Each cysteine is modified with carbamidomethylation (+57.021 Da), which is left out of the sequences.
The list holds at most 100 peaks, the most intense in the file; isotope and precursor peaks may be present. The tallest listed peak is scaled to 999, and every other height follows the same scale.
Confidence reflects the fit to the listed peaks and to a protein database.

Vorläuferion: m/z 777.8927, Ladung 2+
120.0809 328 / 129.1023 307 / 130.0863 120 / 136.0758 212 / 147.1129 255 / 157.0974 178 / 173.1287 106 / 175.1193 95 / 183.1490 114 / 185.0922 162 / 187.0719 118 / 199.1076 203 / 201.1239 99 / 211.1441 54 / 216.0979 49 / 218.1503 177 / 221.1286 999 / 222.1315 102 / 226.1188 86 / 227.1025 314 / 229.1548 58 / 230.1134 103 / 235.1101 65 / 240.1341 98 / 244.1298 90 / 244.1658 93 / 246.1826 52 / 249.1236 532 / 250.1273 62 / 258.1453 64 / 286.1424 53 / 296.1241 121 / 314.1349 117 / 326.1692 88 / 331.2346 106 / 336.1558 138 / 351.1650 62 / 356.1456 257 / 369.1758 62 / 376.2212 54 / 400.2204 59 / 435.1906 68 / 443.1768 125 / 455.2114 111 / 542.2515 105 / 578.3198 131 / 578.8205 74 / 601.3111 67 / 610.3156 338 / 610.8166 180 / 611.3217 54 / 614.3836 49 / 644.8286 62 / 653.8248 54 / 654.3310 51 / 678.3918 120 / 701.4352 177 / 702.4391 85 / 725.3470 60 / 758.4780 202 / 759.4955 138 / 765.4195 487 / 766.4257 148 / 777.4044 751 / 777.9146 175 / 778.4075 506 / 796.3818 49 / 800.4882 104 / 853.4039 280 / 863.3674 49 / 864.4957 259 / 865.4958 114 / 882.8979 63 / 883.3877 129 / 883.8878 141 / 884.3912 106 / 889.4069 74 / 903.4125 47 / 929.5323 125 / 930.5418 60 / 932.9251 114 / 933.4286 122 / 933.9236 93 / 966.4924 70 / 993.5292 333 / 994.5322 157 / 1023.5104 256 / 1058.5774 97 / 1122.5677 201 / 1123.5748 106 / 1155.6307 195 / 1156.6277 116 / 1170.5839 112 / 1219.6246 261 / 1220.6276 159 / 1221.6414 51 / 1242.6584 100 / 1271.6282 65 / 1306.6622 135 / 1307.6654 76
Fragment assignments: 120.0809 immonium F | 129.1023 y1-18 | 130.0863 y1-17 | 147.1129 y1 | 157.0974 int(SP-28) | 185.0922 int(SP) | 199.1076 int(PE-28) | 201.1239 y2-17 | 218.1503 y2 | 221.1286 a2 | 222.1315 a2 iso1 | 227.1025 int(PE) | 235.1101 int(FS) | 249.1236 b2 | 250.1273 b2 iso1 | 296.1241 int(SPE-18) | 314.1349 int(SPE) | 331.2346 y3 | 336.1558 b3 | 356.1456 int(PEE) | 435.1906 int(SSM[Oxidation]I) | 443.1768 int(SPEE) | 455.2114 int(PEEV) | 578.3198 y11-64^2 | 578.8205 y11-64^2 iso1 | 601.3111 y11-18^2 | 610.3156 y11^2 | 610.8166 y11^2 iso1 | 611.3217 y11^2 iso2 | 614.3836 y6-64 | 644.8286 y12-18^2 | 678.3918 y6 | 765.4195 y7 | 766.4257 y7 iso1 | 800.4882 y8-64 | 929.5323 y9-64 | 930.5418 y9-64 iso1 | 993.5292 y9 | 994.5322 y9 iso1 | 1058.5774 y10-64 | 1122.5677 y10 | 1123.5748 y10 iso1 | 1155.6307 y11-64 | 1156.6277 y11-64 iso1 | 1219.6246 y11 | 1220.6276 y11 iso1 | 1221.6414 y11 iso2 | 1242.6584 y12-64 | 1306.6622 y12 | 1307.6654 y12 iso1
Putative peptide: TFSPEEVSSM[Oxidation]ILAK
Confidence in the match: very high, 99%
Next best: none in contention
Modified residues: oxidation on M10; Monoisotopic mass: 1553.7647 Da; Precursor error: +3.9 ppm; Share of listed intensity explained: 59%; From protein: Endoplasmic reticulum chaperone BiP (KAR2, A0ABP0BN77); Residues: 151-164; Precursor neutral mass: 1553.771 Da; Residues whose order the peaks leave open: T1-F2, E6-V7, S9-I11
Looks chimeric with: EGVTFGIGASFDTQK [z=2] - 187.0719 b2 | 286.1424 b3 | 376.2212 y3 | 725.3470 y6 | 796.3818 y7 | 853.4039 y8 | 966.4924 y9 | 1023.5104 y10 | 1170.5839 y11 | 1271.6282 y12

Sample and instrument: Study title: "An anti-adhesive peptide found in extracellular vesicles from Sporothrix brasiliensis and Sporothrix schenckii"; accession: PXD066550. The sample under study is from Sporothrix sp. Digestion: trypsin. Fragmentation: HCD; instrument: Orbitrap Exploris 480.